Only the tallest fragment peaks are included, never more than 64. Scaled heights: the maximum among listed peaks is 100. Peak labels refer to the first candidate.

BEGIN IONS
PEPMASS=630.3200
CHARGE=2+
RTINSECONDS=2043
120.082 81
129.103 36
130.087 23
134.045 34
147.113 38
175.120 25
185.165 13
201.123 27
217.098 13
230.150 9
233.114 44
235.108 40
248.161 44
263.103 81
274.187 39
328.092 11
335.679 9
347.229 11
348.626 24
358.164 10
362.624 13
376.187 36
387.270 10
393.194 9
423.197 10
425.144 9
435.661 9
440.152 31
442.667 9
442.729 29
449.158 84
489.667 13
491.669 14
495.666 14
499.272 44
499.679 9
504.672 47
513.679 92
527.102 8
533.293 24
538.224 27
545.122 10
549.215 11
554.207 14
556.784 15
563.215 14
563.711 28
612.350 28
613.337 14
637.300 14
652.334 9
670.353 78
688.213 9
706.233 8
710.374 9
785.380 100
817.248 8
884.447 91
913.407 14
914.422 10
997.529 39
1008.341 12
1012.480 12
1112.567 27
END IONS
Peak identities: 147.113 is y1 +K, 248.161 is y2 +T, 347.229 is y3 +V, 533.293 is y5 +GE, 670.353 is y6 +H, 335.679 is y6^2, 785.380 is y7 +D, 393.194 is y7^2, 884.447 is y8 +V, 442.729 is y8^2, 997.529 is y9 +I, 499.272 is y9^2, 1112.567 is y10 +D, 556.784 is y10^2, 263.103 is b2 +FD, 376.187 is b3 +I, 913.407 is b8, 1012.480 is b9 +V, 129.103 is y1-H2O, 130.087 is y1-NH3, 230.150 is y2-H2O, 235.108 is a2, 201.123 is int VT, 423.197 is int HGEV, 120.082 is F immonium
Proposed sequence: FDIVDHGEVTK 99%
Mods: none
Error: +4.8 ppm
Backbone bonds with an ion: 9 of 10
Observed mass: 1258.625 Da
Residues whose order the peaks leave open: G7-E8

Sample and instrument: In terms of species, the sample is from Homo sapiens. Peptides were fragmented with HCD.